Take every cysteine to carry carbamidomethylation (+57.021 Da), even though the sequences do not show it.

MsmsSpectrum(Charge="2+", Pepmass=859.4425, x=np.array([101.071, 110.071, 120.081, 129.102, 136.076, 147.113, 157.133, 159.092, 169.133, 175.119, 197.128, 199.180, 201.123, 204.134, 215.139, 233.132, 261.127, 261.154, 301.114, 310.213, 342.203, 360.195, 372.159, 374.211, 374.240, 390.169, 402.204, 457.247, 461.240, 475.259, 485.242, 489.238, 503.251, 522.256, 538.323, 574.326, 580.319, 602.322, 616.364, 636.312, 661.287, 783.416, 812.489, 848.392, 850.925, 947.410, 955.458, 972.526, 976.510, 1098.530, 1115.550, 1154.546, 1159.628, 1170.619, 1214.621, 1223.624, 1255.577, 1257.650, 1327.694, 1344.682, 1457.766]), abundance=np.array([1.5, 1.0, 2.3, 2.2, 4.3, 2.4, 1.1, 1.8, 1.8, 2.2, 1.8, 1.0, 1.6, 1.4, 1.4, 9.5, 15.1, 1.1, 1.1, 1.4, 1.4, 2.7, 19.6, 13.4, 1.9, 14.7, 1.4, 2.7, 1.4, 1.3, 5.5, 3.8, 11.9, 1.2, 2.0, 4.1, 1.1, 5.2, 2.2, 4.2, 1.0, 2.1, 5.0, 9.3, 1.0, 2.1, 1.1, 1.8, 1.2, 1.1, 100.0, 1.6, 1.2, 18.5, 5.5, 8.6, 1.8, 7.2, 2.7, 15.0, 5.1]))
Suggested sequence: M[+15.9949]LLSSPTCPVLEGLGK, 99%
PTMs: oxidation on M1; Elemental formula: C74H128N18O24S2; Matched intensity: 31%; Bonds covered: 10 of 15; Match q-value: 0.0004; Residues whose order the peaks leave open: M1-L2, P6-T7, P9-V10, L11-E12, G13-L14
Peak labels: y1-H2O at 129.102; y1 at 147.113; b2-CH4SO at 197.128; y2 at 204.134; a2 at 233.132; b2 at 261.127; b3-CH4SO at 310.213; int(VLE) at 342.203; b3 at 374.211; y4 at 374.240; b4 at 461.240; y6 at 616.364; y8 at 812.489; precursor-NH3 2+ at 850.925; y9 at 972.526; y11 at 1170.619; y12 at 1257.650; y13 at 1344.682; y14 at 1457.766

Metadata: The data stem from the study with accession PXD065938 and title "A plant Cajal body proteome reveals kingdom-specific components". In terms of species, the sample is from Nicotiana benthamiana. Sample conditions: material: leaf nuclear fractions and isolated Cajal bodies; extract: fluorescence-activated sorted nuclei and particles, crosslink reversed; method: label-free, Orbitrap Exploris 480, top20 HCD; pooled peak list. Digestion protease: trypsin. The peak lists were processed by MaxQuant, which moves fragments of known charge to their 1+ m/z.